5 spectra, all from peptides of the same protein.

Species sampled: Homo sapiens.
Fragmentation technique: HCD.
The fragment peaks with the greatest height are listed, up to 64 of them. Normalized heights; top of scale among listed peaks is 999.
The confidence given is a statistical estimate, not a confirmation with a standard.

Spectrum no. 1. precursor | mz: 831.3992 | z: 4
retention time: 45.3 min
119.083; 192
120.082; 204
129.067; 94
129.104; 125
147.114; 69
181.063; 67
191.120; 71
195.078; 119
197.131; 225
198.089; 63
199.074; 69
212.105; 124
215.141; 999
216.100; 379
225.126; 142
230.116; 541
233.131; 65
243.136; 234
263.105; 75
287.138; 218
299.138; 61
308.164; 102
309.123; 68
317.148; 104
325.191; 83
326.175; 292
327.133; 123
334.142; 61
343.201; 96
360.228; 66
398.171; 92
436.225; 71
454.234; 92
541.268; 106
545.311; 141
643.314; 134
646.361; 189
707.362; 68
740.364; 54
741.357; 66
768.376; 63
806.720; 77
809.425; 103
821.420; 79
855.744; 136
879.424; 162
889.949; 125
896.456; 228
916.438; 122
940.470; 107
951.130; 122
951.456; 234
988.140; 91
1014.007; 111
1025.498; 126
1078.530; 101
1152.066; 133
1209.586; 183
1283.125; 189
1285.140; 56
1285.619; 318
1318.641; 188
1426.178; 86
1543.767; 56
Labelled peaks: 147.114: y1 | 360.228: y3 | 545.311: y5 | 646.361: y6 | 809.425: y7 | 896.456: y8 | 1025.498: y9 | 1285.619: y11 | 643.314: y11++ | 707.362: y12++ | 821.420: y14++ | 889.949: y15++ | 940.470: y16++ | 1014.007: y17++ | 1078.530: y18++ | 1152.066: y19++ | 768.376: y19+++ | 1209.586: y20++ | 806.720: y20+++ | 1283.125: y21++ | 855.744: y21+++ | 1318.641: y22++ | 879.424: y22+++ | 1426.178: y24++ | 951.130: y24+++ | 243.136: b2 | 129.104: y1-H2O | 343.201: y3-NH3 | 225.126: b2-H2O | 326.175: b3-H2O | 454.234: b4-H2O | 541.268: b5-H2O | 740.364: b7-H2O | 215.141: a2 | 198.089: int. QS-H2O | 212.105: int. TQ-H2O | 216.100: int. QS | 230.116: int. TQ | 263.105: int. FD | 287.138: int. SQA | 299.138: int. TQS-H2O | 317.148: int. TQS | 334.142: int. AFD | 120.082: immonium F
Best candidate: EITQSQAFDFEFTHVEKPYESYTGQNVK
Conf.: 99%

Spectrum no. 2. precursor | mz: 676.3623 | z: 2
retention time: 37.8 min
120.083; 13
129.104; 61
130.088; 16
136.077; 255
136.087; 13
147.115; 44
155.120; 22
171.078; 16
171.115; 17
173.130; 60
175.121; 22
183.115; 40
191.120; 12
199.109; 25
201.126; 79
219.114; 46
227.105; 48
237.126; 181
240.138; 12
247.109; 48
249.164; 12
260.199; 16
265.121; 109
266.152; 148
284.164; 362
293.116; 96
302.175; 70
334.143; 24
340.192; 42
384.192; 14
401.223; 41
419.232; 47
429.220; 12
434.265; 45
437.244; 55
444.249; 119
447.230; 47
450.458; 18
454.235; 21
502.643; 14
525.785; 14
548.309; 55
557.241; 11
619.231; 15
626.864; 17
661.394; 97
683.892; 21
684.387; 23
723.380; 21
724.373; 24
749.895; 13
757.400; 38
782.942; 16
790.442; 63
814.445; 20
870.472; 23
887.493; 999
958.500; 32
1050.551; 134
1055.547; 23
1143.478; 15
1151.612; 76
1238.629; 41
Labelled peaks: 147.115: y1 | 260.199: y2 | 434.265: y4 | 548.309: y5 | 661.394: y6 | 790.442: y7 | 887.493: y8 | 444.249: y8++ | 1050.551: y9 | 525.785: y9++ | 1151.612: y10 | 1238.629: y11 | 201.126: b2 | 302.175: b3 | 129.104: y1-H2O | 130.088: y1-NH3 | 870.472: y8-NH3 | 183.115: b2-H2O | 284.164: b3-H2O | 447.230: b4-H2O | 173.130: a2 | 199.109: int. PE-CO | 227.105: int. PE | 237.126: int. TY-CO | 247.109: int. TY-H2O | 265.121: int. TY | 340.192: int. PEL | 454.235: int. PELN | 136.077: immonium Y
Best candidate: LSTYPELNSSIK
Conf.: 99%

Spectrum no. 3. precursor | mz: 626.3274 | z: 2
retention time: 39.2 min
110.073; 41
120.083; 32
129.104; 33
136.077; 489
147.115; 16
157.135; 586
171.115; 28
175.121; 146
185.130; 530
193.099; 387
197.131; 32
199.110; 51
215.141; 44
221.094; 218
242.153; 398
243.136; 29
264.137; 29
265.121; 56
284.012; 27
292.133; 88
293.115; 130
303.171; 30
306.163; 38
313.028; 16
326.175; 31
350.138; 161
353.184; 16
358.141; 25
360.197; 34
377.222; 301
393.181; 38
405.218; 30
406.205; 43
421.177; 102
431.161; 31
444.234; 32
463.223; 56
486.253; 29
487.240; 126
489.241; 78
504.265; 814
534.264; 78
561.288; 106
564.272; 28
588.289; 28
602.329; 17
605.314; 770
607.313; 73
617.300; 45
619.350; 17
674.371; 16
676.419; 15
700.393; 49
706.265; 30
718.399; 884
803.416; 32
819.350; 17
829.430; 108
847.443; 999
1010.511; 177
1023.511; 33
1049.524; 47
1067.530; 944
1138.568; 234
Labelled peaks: 175.121: y1 | 306.163: y2 | 504.265: y4 | 605.314: y5 | 718.399: y6 | 847.443: y7 | 1010.511: y8 | 1067.530: y9 | 1138.568: y10 | 185.130: b2 | 242.153: b3 | 405.218: b4 | 534.264: b5 | 486.253: y4-H2O | 487.240: y4-NH3 | 588.289: y5-NH3 | 700.393: y6-H2O | 829.430: y7-H2O | 1049.524: y9-H2O | 157.135: a2 | 377.222: a4 | 171.115: int. TP-CO | 193.099: int. GY-CO | 197.131: int. LT-H2O | 199.110: int. TP | 215.141: int. LT | 221.094: int. GY | 243.136: int. EL | 265.121: int. YE-CO | 292.133: int. AGY | 293.115: int. YE | 350.138: int. GYE | 406.205: int. YEL | 421.177: int. AGYE | 463.223: int. GYEL | 136.077: immonium Y
Best candidate: LAGYELTPTMR
Conf.: 99%

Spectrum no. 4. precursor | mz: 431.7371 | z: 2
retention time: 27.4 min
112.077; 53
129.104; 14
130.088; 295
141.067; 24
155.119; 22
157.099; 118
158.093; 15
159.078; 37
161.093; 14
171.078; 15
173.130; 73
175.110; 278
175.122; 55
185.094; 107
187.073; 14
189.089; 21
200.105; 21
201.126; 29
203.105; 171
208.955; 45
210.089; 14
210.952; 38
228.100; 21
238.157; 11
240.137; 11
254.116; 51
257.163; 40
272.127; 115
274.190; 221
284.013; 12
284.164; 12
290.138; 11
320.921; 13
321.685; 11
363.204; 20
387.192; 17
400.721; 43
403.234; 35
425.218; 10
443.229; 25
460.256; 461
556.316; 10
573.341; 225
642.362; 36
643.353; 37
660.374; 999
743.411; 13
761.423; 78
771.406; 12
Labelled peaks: 175.122: y1 | 274.190: y2 | 403.234: y3 | 460.256: y4 | 573.341: y5 | 660.374: y6 | 761.423: y7 | 203.105: b2 | 290.138: b3 | 158.093: y1-NH3 | 257.163: y2-NH3 | 443.229: y4-NH3 | 556.316: y5-NH3 | 642.362: y6-H2O | 643.353: y6-NH3 | 321.685: y6-H2O++ | 743.411: y7-H2O | 185.094: b2-H2O | 272.127: b3-H2O | 175.110: a2 | 159.078: int. GE-CO | 161.093: int. TS-CO | 171.078: int. TS-H2O | 173.130: int. SL-CO | 187.073: int. GE | 189.089: int. TS | 201.126: int. SL | 387.192: int. SLGE
Best candidate: TTSLGEVR
Conf.: 99%

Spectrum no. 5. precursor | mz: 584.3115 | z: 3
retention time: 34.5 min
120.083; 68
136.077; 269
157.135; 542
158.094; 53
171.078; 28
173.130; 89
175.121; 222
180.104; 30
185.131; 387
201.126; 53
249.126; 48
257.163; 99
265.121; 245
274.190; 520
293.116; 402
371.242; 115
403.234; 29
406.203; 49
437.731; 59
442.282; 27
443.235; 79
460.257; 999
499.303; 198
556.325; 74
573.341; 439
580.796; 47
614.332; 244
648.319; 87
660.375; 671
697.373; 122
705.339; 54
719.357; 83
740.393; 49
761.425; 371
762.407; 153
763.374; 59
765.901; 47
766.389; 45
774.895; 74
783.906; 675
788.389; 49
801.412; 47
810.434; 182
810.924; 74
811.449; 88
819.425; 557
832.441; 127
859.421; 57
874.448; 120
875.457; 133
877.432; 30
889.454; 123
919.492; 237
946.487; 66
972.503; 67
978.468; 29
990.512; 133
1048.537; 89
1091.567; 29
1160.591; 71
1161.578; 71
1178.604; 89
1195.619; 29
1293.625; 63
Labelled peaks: 175.121: y1 | 274.190: y2 | 403.234: y3 | 460.257: y4 | 573.341: y5 | 660.375: y6 | 761.425: y7 | 919.492: y9 | 1048.537: y10 | 1195.619: y11 | 740.393: y13++ | 783.906: y14++ | 819.425: y15++ | 185.131: b2 | 556.325: b5 | 832.441: b7 | 889.454: b8 | 990.512: b9 | 1091.567: b10 | 1178.604: b11 | 158.094: y1-NH3 | 257.163: y2-NH3 | 443.235: y4-NH3 | 774.895: y14-H2O++ | 972.503: b9-H2O | 1160.591: b11-H2O | 580.796: b11-H2O++ | 157.135: a2 | 173.130: int. SL-CO | 201.126: int. SL | 120.083: immonium F
Best candidate: IASQRFEGTTSLGEVR
Conf.: 99%
Another precursor seems to contribute: YEIM[+15.9949]DGAPVR/2 at m/z 583.78, with 293.116: b2 | 371.242: y3 | 406.203: b3 | 442.282: y4 | 499.303: y5 | 614.332: y6

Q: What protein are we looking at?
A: Vacuolar protein sorting-associated protein 26B (VPS26B, Q4G0F5).

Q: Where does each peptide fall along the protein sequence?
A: EITQSQAFDFEFTHVEKPYESYTGQNVK (98-125), LSTYPELNSSIK (152-163), LAGYELTPTMR (250-260), IASQRFEGTTSLGEVR (309-324), TTSLGEVR (317-324).

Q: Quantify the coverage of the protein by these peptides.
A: Sequence coverage is 20% (67 of 336 residues).